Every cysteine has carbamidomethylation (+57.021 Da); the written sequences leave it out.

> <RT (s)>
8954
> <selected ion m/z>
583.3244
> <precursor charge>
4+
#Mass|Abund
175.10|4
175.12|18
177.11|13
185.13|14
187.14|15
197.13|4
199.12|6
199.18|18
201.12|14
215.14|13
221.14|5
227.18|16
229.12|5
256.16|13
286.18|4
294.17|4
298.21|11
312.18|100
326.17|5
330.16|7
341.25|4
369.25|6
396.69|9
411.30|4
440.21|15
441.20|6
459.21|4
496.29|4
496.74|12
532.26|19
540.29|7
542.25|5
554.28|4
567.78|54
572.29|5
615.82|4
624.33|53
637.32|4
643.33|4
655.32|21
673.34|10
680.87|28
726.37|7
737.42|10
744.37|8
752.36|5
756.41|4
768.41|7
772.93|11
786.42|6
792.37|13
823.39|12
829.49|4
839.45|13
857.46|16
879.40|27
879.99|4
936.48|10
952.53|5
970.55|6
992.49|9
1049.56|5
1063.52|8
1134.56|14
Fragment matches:
y1 +R	175.12
y2 +H	312.18
y4 +LD	540.29
y6 +HD	792.37
y6^2+	396.69
y7 +S	879.40
y7^2+	440.21
y8 +L	992.49
y8^2+	496.74
y9 +A	1063.52
y9^2+	532.26
y10 +A	1134.56
y10^2+	567.78
y11^2+ +I	624.33
y12^2+ +L	680.87
y13^2+ +L	737.42
y14^2+ +A	772.93
y16^2+ +TL	879.99
b2 +LT	215.14
b3 +D	330.16
b5 +LE	572.29
b6 +T	673.34
b7 +L	786.42
b8 +A	857.46
b9 +L	970.55
b18^2+	952.53
y2-H2O	294.17
y19-H2O^2+	1049.56
b2-H2O	197.13
b5-H2O	554.28
b7-H2O	768.41
b8-H2O	839.45
a2	187.14
int(LA)	185.13
int(LL-CO)	199.18
int(LS)	201.12
int(LL)	227.18
int(DL)	229.12
int(IAA)	256.16
int(TLA)	286.18
int(LAL)	298.21
int(LIAA)	369.25
int(LALL)	411.30
int(TDLE)	459.21
Matches:
- LTDLETLALLIAALSHDLDHR (prob. 0.98)
Elemental formula: C103H172N28O33
Calculated mass: 2329.2642 Da
Bond coverage: 17 of 20
From protein: cGMP-specific 3',5'-cyclic phosphodiesterase (Pde5a, Q8CG03)

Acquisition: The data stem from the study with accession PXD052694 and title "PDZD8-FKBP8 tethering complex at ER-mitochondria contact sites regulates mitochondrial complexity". Sample origin: Mus musculus. Sample details: strain: Neuro2a; material: cells; genotype: Pdzd8-V5-TurboID knock-in; treatment: biotin; dose: 50 µM; time: 30 min; medium: DMEM complete; extract: streptavidin-enriched biotinylated peptides. The peptides result from digestion with trypsin. Spectra were acquired on Q Exactive.